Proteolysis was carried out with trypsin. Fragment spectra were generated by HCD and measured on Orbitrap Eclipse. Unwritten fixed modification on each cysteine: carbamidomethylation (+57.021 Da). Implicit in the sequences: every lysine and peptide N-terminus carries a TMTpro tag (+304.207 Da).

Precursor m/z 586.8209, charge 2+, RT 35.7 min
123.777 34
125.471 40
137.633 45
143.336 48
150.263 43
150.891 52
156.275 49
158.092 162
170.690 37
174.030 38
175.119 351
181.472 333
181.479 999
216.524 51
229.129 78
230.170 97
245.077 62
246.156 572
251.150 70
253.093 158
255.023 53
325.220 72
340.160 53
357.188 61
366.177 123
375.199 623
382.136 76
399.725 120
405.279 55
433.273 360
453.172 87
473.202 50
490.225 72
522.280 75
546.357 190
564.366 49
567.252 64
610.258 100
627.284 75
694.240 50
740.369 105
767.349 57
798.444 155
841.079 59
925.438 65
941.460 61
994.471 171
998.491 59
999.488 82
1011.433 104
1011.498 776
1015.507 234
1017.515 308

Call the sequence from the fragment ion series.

The precursor at m/z 586.8209 with charge 2+ has a neutral mass of 1171.627 Da.

y ladder (C-terminus first), start = water + proton (19.018):
y1 175.119: +156.101 = R
y2 246.156: +71.037 = A
y3 375.199: +129.043 = E
y4 490.225: +115.026 = D
y5 627.284: +137.059 = H
y6 740.369: +113.085 = L/I
Between the last y ion and the whole peptide (MH+): 432.27 = Q with the terminal +304.21

The b series goes from the N-terminus, and its starting value is a proton (1.007):
b1 433.273: +432.266 = Q with the terminal +304.21
b2 546.357: +113.084 = L/I
b4 798.444: +252.087 = a gap consistent with D + H
The gap from the last b ion to the whole peptide (MH+, less water) is 356.18, which corresponds to unidentified residues

The assignment is QLHDEAR, and calculation gives its mass as 1171.627 Da. These steps cannot tell L from I.

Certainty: 99%
Assignments:
158.092: y1-NH3
175.119: y1
229.129: y2-NH3
246.156: y2
357.188: y3-H2O
366.177: int(LHD)
375.199: y3
382.136: int(HDE)
399.725: b4++
405.279: a1
433.273: b1
453.172: int(HDEA)
473.202: y4-NH3
490.225: y4
546.357: b2
610.258: y5-NH3
627.284: y5
740.369: y6
798.444: b4